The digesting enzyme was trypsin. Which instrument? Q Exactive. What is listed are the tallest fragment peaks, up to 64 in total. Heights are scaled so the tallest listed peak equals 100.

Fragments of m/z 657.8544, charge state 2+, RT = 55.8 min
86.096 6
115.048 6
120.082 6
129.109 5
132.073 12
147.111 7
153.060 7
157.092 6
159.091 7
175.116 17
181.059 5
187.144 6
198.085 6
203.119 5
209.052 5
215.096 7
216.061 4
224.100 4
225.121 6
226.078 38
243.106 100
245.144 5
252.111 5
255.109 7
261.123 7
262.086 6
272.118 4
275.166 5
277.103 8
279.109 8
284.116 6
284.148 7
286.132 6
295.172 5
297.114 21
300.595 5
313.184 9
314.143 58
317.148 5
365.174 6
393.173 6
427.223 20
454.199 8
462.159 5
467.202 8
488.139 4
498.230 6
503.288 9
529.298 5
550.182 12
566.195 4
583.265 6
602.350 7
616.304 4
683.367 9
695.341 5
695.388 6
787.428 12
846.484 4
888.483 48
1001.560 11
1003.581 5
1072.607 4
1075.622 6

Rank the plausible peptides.
NQAITNAVNTIR (confident, 99%)

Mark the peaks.
86.10 → Imm-L/I
175.12 → y1
226.08 → b2-NH3
243.11 → b2
297.11 → b3-NH3
313.18 → internal QAI
314.14 → b3
427.22 → b4
503.29 → y4
602.35 → y5
695.34 → b7-H2O
787.43 → y7
888.48 → y8
1001.56 → y9
1072.61 → y10